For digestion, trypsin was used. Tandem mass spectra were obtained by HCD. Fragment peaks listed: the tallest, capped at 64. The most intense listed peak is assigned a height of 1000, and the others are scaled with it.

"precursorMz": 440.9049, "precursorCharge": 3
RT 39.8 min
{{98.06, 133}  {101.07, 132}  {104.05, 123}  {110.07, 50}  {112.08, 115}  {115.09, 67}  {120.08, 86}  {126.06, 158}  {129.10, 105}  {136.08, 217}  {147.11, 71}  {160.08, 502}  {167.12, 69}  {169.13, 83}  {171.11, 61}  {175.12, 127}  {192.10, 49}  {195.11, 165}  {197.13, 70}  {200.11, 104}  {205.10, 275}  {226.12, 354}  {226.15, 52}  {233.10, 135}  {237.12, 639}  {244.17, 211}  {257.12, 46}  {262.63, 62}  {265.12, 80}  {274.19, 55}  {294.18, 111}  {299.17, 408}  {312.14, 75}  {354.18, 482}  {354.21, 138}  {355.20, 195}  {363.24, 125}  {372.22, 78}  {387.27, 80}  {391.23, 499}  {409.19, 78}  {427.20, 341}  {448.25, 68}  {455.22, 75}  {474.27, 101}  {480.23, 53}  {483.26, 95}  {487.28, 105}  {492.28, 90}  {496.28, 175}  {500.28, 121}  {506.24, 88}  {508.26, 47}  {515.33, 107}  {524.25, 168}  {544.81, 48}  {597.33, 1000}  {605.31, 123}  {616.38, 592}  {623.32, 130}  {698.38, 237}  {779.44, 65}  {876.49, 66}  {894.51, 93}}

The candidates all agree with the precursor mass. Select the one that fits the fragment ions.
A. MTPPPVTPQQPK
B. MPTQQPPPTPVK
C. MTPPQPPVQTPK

A, i.e. MTPPPVTPQQPK. Number of matched b and y ions: 14 for A, 2 for B and 7 for C.

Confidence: 0.99
Assignments: {"imm(Q)": 101.07, "imm(M)": 104.05, "y_1-H2O": 129.10, "y_1": 147.11, "internal PP-CO": 167.12, "internal PV-CO": 169.13, "internal PP": 195.11, "internal PV": 197.13, "a_2": 205.10, "internal PQ": 226.12, "b_2": 233.10, "y_2": 244.17, "internal QQ": 257.12, "internal PPV": 294.18, "y_5²⁺": 299.17, "b_3-H2O": 312.14, "internal PQQ": 354.18, "y_3-H2O": 354.21, "y_3-NH3": 355.20, "y_3": 372.22, "internal PPPV": 391.23, "b_4-H2O": 409.19, "b_4": 427.20, "internal TPQQ": 455.22, "y_4-NH3": 483.26, "y_9-H2O²⁺": 487.28, "internal PPPVT": 492.28, "y_9²⁺": 496.28, "y_4": 500.28, "b_5-H2O": 506.24, "b_5": 524.25, "y_10²⁺": 544.81, "y_5": 597.33, "b_6-H2O": 605.31, "b_6": 623.32, "y_6": 698.38, "y_7-H2O": 779.44, "y_8-H2O": 876.49, "y_8": 894.51}